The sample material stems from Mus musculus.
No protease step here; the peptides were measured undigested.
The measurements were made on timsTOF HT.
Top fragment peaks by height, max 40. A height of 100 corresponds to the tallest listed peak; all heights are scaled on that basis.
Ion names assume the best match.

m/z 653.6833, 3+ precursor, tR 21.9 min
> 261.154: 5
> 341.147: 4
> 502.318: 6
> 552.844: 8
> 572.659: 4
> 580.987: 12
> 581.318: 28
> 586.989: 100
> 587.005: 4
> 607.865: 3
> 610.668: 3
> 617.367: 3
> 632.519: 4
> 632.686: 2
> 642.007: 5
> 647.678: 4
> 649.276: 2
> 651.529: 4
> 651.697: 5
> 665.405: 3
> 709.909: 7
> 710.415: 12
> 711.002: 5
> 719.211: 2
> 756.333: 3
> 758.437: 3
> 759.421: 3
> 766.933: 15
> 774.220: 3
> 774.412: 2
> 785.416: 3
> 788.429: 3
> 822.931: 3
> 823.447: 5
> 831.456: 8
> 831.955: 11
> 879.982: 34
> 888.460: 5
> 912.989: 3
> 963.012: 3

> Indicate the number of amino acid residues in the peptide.
16 residues in total.

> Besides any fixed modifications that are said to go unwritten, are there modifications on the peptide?
Nope.

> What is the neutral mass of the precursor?
First m/z − 1.00728, then × 3: 1958.028 Da.

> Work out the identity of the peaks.
- 261.154: y(2) +NK
- 665.405: y(5) +YLK
- 502.318: y(8)++ +PKI
- 552.844: y(9)++ +T
- 709.909: y(11)++ +WQ
- 766.933: y(12)++ +N
- 831.456: y(13)++ +E
- 879.982: y(14)++ +P
- 586.989: y(14)+++
- 610.668: y(15)+++ +A
- 607.865: y(10)-H2O++
- 822.931: y(13)-NH3++
- 647.678: p-H2O+++
- 341.147: internal-PEN
- 756.333: internal-PENWQT
- 710.415: y(11)++ isotope
- 831.955: y(13)++ isotope

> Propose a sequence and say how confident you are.
1. EAPENWQTPKIYLKNK 0.99